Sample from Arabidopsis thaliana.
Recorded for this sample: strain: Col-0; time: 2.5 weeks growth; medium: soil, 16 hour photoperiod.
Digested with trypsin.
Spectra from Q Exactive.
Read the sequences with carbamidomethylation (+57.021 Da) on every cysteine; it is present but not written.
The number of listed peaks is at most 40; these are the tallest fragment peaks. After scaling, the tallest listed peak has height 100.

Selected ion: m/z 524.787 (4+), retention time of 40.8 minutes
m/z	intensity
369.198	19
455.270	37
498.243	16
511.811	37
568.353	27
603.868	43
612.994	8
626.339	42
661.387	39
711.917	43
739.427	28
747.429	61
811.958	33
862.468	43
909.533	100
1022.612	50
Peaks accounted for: 909.533 y8, 747.429 y14^2, 1022.612 y9, 862.468 y16^2, 711.917 y13^2, 603.868 y11^2, 626.339 y5, 661.387 y12^2, 455.270 y8^2, 511.811 y9^2, 811.958 y15^2, 739.427 y6, 568.353 y10^2, 369.198 y3, 498.243 y4
Peptide candidates:
#1 GIAMTEATDALIGLIKEHGR (99%)
Modified residues: none
Cleavages seen: 13 of 19
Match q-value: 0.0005
From protein: 4-hydroxy-3-methylbut-2-en-1-yl diphosphate synthase (ferredoxin), chloroplastic (ISPG, F4K0E8)
Protein positions: 713-732
Protein's organism: Arabidopsis thaliana
Neutral mass: 2095.119 Da